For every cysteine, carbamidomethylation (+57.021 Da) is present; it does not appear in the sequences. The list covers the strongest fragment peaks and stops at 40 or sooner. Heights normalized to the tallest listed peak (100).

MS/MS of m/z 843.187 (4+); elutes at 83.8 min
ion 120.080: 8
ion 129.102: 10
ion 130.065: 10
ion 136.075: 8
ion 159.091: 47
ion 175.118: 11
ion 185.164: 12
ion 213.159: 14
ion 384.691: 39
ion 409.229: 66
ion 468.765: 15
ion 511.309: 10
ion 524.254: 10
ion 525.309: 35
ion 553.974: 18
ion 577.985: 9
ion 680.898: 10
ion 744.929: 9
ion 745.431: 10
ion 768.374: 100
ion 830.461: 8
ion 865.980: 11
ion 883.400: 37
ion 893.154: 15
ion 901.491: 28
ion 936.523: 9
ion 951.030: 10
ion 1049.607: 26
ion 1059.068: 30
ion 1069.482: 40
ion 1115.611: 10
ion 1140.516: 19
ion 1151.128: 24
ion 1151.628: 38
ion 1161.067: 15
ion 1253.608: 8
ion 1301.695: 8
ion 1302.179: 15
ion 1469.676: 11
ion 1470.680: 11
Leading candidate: KPGRLPDTALPTLQNGAAVTDLAWDPFDPHR
Reliability: near certain, 99%
Also possible: none close
PTMs: none
Molecular formula: C151H233N43O45
Theoretical neutral mass: 3368.7266 Da
Species: Homo sapiens
Neutral mass: 3368.719 Da
Ion assignments: 120.080 (F immonium), 159.091 (W immonium), 175.118 (y1), 384.691 (y6²⁺), 409.229 (y3), 468.765 (b9²⁺), 524.254 (y4), 525.309 (b10²⁺), 553.974 (b16³⁺), 680.898 (b13²⁺), 744.929 (b14²⁺), 745.431 (b14²⁺ iso1), 768.374 (y6), 830.461 (b16²⁺), 865.980 (b17²⁺), 883.400 (y7), 901.491 (b18²⁺), 936.523 (b9), 951.030 (b19²⁺), 1049.607 (b10), 1059.068 (b21²⁺), 1069.482 (y8), 1115.611 (b22²⁺), 1140.516 (y9), 1151.128 (b23²⁺), 1151.628 (b23²⁺ iso1), 1161.067 (y21²⁺), 1253.608 (y10), 1301.695 (b25²⁺), 1469.676 (y12), 1470.680 (y12 iso1)

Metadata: The sample comes from Homo sapiens. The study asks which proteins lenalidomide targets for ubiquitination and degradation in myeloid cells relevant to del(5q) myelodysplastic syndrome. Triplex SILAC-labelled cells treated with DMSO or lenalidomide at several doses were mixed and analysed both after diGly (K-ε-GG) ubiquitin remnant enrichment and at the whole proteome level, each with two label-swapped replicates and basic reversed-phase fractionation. Sample details: extract: whole proteome; method: triplex SILAC (light/medium/heavy), basic reversed-phase fractionation, Q Exactive; silac mix: light lenalidomide 1 uM, medium lenalidomide 10 uM, heavy DMSO; fraction: 19. Digested with trypsin. Precursors were fragmented using HCD.